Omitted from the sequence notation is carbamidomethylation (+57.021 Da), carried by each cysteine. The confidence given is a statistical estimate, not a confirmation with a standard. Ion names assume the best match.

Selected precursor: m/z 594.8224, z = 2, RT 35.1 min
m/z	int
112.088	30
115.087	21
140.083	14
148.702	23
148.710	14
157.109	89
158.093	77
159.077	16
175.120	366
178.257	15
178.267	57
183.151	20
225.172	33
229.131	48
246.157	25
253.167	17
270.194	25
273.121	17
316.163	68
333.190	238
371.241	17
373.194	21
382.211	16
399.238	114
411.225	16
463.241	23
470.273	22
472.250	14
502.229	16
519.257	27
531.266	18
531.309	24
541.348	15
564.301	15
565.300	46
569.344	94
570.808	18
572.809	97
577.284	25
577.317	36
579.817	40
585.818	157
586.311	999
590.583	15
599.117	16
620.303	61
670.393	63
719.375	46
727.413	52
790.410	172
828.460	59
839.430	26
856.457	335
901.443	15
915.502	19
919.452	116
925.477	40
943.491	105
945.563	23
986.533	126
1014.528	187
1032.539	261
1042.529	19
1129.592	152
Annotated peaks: {"p-NH3 2+": 586.311, "y(1)": 175.120, "b(8)": 856.457, "y(10)": 1032.539, "y(3)": 333.190, "b(10)": 1014.528, "y(8)": 790.410, "p-H2O 2+": 585.818, "a(10)": 986.533, "y(9)": 919.452, "b(3)": 399.238, "b(9)": 943.491, "b(5)": 569.344, "y(1)-H2O": 157.109, "y(1)-NH3": 158.093, "y(3)-NH3": 316.163, "b(6)": 670.393, "y(6)": 620.303, "a(8)": 828.460, "b(7)": 727.413, "y(2)-NH3": 229.131, "y(7)": 719.375, "b(9)-H2O": 925.477, "imm. R-NH3": 112.088, "y(5)": 519.257, "b(8)-NH3": 839.430, "y(2)": 246.157, "b(2)": 270.194, "b(9)-H2O 2+": 463.241, "b(4)": 470.273, "a(3)": 371.241, "b(2)-NH3": 253.167, "b(3)-NH3": 382.211, "int TG": 159.077, "y(5)-NH3": 502.229, "a(5)": 541.348, "y(9)-H2O": 901.443, "b(9) 2+": 472.250}
Shortlist:
#1 RLEAVTGESAR (prob. 0.99)
Precursor mass error: +3.7 ppm
Share of listed intensity explained: 84%
Bond coverage: 10 of 10
Source protein: Alanine--tRNA ligase (alaS, Q2K7T4)
Residues: 702-712
Observed mass: 1187.630 Da
Residues whose order the peaks leave open: none

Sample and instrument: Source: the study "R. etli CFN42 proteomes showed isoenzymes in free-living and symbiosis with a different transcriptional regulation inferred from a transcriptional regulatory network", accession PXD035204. The analysed material came from Rhizobium etli CFN 42. Proteins were proteolysed with trypsin. Instrument: LTQ (fragmentation by HCD).